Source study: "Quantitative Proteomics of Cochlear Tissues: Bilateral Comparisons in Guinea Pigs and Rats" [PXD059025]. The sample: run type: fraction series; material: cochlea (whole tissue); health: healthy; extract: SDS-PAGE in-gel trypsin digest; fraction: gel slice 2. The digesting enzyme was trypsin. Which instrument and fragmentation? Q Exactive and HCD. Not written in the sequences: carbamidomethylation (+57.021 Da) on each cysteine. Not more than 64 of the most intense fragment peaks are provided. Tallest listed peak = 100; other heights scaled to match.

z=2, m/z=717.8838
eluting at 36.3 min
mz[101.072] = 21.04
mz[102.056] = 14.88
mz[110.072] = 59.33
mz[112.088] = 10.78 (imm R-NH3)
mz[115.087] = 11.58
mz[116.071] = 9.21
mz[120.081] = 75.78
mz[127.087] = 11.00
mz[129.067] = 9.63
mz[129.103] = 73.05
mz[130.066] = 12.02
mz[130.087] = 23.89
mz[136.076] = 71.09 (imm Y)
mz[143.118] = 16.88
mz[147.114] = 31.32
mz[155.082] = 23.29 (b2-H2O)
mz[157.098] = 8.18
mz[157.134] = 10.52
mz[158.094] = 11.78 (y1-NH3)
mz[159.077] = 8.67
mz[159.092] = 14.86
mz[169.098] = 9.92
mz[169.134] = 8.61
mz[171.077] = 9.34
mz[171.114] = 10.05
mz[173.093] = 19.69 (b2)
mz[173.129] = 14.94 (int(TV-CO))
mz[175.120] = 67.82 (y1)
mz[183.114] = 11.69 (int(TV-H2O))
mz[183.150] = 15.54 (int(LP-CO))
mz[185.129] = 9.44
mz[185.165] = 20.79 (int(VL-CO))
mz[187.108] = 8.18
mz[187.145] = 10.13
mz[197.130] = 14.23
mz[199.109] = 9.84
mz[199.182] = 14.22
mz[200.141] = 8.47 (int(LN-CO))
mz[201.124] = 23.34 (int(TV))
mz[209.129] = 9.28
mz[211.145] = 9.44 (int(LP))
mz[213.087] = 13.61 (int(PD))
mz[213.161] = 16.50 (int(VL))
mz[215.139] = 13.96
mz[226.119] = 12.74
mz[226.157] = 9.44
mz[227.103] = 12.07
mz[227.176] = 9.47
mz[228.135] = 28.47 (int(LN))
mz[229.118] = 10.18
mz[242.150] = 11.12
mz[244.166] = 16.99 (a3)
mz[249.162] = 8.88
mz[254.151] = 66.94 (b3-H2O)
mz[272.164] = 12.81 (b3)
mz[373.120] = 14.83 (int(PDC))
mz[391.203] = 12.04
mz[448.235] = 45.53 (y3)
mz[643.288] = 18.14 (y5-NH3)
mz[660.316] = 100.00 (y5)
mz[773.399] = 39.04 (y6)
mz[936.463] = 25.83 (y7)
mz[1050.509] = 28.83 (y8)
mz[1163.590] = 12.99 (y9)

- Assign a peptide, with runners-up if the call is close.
  ATVLNYLPDCIR
Est. probability: 99%

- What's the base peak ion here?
  Ion y5 is the peak at m/z 660.316: the last 5 residues (PDCIR), charge 1+.